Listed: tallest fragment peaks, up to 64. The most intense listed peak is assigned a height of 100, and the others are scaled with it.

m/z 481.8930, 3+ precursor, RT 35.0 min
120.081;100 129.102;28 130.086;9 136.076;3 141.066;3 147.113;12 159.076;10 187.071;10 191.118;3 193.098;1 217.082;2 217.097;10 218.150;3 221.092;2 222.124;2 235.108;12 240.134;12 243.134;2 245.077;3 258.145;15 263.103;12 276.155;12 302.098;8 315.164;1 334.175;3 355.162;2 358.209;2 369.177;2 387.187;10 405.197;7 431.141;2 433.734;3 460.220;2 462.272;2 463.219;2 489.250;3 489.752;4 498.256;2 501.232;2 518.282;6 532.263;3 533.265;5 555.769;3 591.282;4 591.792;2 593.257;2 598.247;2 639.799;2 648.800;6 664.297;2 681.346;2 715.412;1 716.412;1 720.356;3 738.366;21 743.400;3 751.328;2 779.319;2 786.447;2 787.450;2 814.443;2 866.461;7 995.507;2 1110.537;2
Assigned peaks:
* 120.081 = Imm-F
* 129.102 = y1-H2O
* 130.086 = y1-NH3
* 136.076 = Imm-Y
* 147.113 = y1
* 159.076 = int DA-CO
* 187.071 = int DA
* 193.098 = int GY-CO
* 217.082 = int DE-CO
* 221.092 = int GY
* 235.108 = a2
* 243.134 = int IE
* 245.077 = int DE
* 258.145 = y2-H2O
* 263.103 = b2
* 276.155 = y2
* 302.098 = int DAD
* 315.164 = int EKG
* 334.175 = int GYI
* 387.187 = y3-H2O
* 405.197 = y3
* 431.141 = int DADE
* 433.734 = y7++
* 462.272 = int KGYI
* 463.219 = int GYIE
* 489.250 = y8-H2O++
* 489.752 = y8-H2O++ M+1
* 498.256 = y8++
* 518.282 = y4
* 555.769 = y9++
* 591.282 = y10++
* 639.799 = y11-H2O++
* 648.800 = y11++
* 681.346 = y5
* 720.356 = y6-H2O
* 738.366 = y6
* 866.461 = y7
* 995.507 = y8
* 1110.537 = y9
Potential peptides:
1. FDADEKGYIEEK (confidence 0.99)
Mods: none
Monoisotopic mass: 1442.6565 Da
Neutral mass: 1442.657 Da

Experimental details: Source species: Homo sapiens. Recorded for this sample: clinical group: histologically normal; time: adult; material: pancreas; extract: basic reversed-phase peptide fractionation; method: basic reversed-phase fractionation, LTQ Orbitrap Elite; fraction: 14. Protease for the digest: trypsin. Fragmentation used: HCD.